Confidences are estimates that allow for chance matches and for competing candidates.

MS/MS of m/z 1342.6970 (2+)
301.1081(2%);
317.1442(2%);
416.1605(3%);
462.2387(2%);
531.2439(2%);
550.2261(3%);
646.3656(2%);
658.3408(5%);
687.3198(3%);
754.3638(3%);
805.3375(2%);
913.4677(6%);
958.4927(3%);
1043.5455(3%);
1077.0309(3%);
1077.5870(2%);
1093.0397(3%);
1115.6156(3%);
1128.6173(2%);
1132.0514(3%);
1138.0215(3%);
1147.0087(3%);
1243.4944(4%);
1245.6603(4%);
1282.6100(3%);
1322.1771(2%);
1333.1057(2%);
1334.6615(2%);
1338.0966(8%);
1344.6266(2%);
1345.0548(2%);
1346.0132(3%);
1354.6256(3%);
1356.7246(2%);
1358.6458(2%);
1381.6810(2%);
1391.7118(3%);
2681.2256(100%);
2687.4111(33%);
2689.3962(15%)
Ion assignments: y_6 658.3408 | y_11 1128.6173 | y_22^2 1077.5870 | b_5 531.2439 | b_7 687.3198 | b_10 958.4927
Candidates, best first: {"VSTQDGVATVTLADPTTLNAASPEVAR": "60%"}
Precursor neutral mass: 2683.379 Da

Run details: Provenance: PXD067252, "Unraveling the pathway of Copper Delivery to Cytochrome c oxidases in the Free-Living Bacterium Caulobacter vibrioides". The sample analysed here came from Caulobacter vibrioides NA1000. Recorded for this sample: strain: NA1000; material: whole cells. The sample was digested using trypsin. Instrument of acquisition: timsTOF Pro.